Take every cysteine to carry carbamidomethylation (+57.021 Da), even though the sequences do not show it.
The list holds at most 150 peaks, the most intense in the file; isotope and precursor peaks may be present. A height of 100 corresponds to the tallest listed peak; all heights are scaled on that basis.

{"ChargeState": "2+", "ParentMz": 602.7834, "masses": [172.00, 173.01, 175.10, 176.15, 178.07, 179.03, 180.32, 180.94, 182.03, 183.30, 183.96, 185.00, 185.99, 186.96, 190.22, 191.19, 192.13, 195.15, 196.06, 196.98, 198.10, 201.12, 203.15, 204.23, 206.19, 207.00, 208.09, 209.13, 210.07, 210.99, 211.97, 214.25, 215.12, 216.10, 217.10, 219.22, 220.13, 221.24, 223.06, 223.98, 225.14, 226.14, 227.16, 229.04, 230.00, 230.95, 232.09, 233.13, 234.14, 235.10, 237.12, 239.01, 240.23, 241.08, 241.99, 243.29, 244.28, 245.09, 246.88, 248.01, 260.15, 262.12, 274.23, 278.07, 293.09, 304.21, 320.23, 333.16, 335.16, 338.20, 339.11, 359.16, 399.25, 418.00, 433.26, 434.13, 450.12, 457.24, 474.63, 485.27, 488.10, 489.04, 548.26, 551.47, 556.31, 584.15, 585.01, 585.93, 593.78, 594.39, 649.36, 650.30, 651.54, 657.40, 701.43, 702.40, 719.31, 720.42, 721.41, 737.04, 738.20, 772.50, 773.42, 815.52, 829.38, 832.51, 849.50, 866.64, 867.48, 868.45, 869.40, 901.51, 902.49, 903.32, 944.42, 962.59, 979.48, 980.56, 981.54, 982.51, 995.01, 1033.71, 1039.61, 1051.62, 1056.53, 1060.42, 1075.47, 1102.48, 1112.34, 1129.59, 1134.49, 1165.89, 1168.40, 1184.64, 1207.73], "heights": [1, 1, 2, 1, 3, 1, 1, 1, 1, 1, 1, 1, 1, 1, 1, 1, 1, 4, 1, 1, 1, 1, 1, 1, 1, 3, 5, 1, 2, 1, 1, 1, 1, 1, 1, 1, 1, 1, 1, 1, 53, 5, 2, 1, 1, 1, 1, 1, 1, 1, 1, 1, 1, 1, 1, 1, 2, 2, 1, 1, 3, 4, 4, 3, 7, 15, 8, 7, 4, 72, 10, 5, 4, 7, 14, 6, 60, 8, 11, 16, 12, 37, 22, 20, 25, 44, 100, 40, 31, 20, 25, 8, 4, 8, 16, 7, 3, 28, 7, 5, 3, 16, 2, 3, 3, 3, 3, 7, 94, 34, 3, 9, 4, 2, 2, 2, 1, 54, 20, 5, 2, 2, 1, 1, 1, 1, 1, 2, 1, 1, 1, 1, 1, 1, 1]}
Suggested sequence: SHIFATN[Deamidated]EER
Reliability: very high, 99%
Modified residues: deamidation on N7 | Molecular formula: C51H77N15O19 | Precursor error: +0.2 ppm | Matched intensity: 52% | Bonds covered: 8 of 9 | Protein's organism: Saccharomyces cerevisiae | Order not fixed by the main ion series: S1-H2
Labelled peaks: y1 = 175.10, b2-17 = 208.09, b2 = 225.14, y2 = 304.21, b3-18 = 320.23, b3 = 338.20, y3 = 433.26, a4 = 457.24, b4 = 485.27, y4 = 548.26, b5 = 556.31, precursor-18(2+) = 593.78, y5 = 649.36, y5 iso1 = 650.30, b6 = 657.40, y6 = 720.42, y6 iso1 = 721.41, b7 = 772.50, b7 iso1 = 773.42, y7-18 = 849.50, y7 = 867.48, y7 iso1 = 868.45, b8 = 901.51, b8 iso1 = 902.49, y8 = 980.56, y8 iso1 = 981.54

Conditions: The sample analysed here came from Saccharomyces cerevisiae. Recorded for this sample: material: Snf2-GFP affinity purification; extract: GFP nanobody pull-down, in-gel trypsin digest. Cleavage enzyme: trypsin. Measurements were performed with Orbitrap Fusion as the instrument. Fragment m/z values are accurate only to about 0.5.